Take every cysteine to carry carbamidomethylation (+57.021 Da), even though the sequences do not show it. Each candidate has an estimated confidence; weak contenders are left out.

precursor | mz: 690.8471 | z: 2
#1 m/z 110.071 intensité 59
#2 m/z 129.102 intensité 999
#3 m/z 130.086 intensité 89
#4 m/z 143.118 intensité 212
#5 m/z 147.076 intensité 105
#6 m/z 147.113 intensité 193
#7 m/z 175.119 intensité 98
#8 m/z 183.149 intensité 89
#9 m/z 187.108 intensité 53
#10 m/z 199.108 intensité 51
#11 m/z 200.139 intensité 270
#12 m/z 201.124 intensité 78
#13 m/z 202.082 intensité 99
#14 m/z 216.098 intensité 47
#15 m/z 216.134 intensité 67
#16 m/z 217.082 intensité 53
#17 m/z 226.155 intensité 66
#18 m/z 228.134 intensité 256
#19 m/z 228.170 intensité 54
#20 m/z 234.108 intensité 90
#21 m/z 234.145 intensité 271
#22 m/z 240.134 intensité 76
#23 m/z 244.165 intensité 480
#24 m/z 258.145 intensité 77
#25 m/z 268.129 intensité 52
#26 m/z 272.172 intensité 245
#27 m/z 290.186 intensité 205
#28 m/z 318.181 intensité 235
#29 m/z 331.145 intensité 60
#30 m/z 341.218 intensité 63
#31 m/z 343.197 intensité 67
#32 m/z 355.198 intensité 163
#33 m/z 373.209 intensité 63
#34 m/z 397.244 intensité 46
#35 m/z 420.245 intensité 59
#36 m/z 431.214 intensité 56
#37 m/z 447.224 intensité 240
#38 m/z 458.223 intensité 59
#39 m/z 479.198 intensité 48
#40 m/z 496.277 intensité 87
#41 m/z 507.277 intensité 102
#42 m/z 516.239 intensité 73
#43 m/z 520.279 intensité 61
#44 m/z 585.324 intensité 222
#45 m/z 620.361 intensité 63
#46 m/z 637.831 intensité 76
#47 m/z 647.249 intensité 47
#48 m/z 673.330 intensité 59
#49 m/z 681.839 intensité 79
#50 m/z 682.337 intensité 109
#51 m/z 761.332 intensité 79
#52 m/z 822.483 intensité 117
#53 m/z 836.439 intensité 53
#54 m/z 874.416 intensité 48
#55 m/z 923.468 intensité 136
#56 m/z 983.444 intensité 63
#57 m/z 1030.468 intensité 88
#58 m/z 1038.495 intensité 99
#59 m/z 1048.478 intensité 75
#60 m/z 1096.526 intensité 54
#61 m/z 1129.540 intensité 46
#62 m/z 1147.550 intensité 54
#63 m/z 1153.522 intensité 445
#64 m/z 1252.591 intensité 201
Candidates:
1) KVDDSSELSSVSK, 99%
Precursor error: +1.2 ppm; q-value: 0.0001; Organism: Bos taurus; Observed mass: 1379.680 Da; Stretches of unproven order: S6-E7
Ion assignments: y1-H2O = 129.10, y1-NH3 = 130.09, y1 = 147.11, y2-H2O = 216.13, b2 = 228.17, y2 = 234.15, b3 = 343.20, y4 = 420.25, b4 = 458.22, y5 = 507.28, y6 = 620.36, parent-H2O²⁺ = 681.84, parent-NH3²⁺ = 682.34, b7 = 761.33, y8 = 836.44, b8 = 874.42, y9 = 923.47, b10-H2O = 1030.47, y10 = 1038.50, b10 = 1048.48, b11-H2O = 1129.54, b11 = 1147.55, y11 = 1153.52, y12 = 1252.59

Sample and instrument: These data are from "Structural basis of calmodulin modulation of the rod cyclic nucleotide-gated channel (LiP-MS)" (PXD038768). Species of origin: Bos taurus. Proteolysis: trypsin. Precursors were fragmented using HCD; instrument: Orbitrap Exploris 480.